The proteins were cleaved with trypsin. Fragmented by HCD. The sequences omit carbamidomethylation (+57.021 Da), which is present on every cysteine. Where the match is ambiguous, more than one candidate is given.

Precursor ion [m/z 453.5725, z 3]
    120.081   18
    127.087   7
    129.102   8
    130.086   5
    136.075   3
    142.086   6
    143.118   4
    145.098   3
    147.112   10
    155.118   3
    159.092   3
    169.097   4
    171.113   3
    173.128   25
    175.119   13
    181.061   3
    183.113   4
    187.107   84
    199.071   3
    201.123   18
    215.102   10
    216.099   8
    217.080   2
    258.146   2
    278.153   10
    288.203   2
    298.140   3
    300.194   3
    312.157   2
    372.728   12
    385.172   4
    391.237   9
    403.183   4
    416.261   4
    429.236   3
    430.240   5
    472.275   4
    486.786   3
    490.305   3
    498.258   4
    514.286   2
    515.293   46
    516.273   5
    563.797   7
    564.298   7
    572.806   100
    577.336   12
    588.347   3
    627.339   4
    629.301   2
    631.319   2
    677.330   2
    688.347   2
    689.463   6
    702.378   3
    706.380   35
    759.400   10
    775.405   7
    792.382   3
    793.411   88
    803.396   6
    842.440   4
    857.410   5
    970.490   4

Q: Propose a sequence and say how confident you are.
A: {"DVDGLDRTAGAIR": "99%"}

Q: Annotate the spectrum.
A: y1 (175.12) | y2 (288.20) | y4 (416.26) | y6 (588.35) | y7 2+ (372.73) | y8 2+ (430.24) | y9 2+ (486.79) | y10 2+ (515.29) | y11 2+ (572.81) | b2 (215.10) | y8-NH3 (842.44) | y11-H2O 2+ (563.80) | y11-NH3 2+ (564.30) | a2 (187.11) | internal-GL-CO (143.12) | internal-GL (171.11)

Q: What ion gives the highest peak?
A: m/z 572.806 represents y11 2+, namely the last 11 residues (DGLDRTAGAIR), charge 2+.

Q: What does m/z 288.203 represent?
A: Identity of m/z 288.203: y2 - the last 2 residues (IR), charge 1+.

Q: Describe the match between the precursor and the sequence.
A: By calculation the m/z is 453.5723, which means an error of +0.5 ppm.